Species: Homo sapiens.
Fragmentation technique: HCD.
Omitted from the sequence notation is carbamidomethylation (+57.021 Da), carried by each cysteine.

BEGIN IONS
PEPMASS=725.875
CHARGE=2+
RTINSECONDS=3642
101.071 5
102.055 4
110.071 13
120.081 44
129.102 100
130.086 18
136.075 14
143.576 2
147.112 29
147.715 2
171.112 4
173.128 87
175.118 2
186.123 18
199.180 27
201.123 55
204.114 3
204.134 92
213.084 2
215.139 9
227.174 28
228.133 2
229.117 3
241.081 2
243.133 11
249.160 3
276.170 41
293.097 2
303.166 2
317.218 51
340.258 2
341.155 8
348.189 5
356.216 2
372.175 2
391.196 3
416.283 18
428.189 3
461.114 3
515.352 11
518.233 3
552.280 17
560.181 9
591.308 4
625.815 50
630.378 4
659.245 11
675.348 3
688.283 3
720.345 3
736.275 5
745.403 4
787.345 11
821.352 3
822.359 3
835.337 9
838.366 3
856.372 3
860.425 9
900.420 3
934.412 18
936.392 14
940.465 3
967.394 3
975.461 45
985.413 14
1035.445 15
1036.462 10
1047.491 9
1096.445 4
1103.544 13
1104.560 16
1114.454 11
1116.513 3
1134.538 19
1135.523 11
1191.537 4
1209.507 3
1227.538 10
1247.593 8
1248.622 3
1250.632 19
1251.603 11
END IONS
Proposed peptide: TVFKDDDDVVIGK, confident
Modified residues: none
Calculated mass: 1449.7351 Da
Intensity explained: 70%
Cleavages seen: 12 of 12
Neutral mass: 1449.735 Da
Order not shown by the fragments: none
Annotation: 120.081 [imm(F)] | 129.102 [y1-H2O] | 130.086 [y1-NH3] | 147.112 [y1] | 171.112 [int. IG] | 173.128 [a2] | 186.123 [y2-H2O] | 201.123 [b2] | 204.134 [y2] | 276.170 [int. FK] | 317.218 [y3] | 348.189 [b3] | 391.196 [int. FKD] | 416.283 [y4] | 461.114 [int. DDDD] | 515.352 [y5] | 518.233 [b9++] | 552.280 [y10++] | 591.308 [b5] | 625.815 [y11++] | 630.378 [y6] | 675.348 [y12++] | 745.403 [y7] | 821.352 [b7] | 822.359 [b7 isotope] | 860.425 [y8] | 936.392 [b8] | 975.461 [y9] | 1035.445 [b9] | 1103.544 [y10] | 1116.513 [b10-H2O] | 1134.538 [b10] | 1247.593 [b11] | 1250.632 [y11]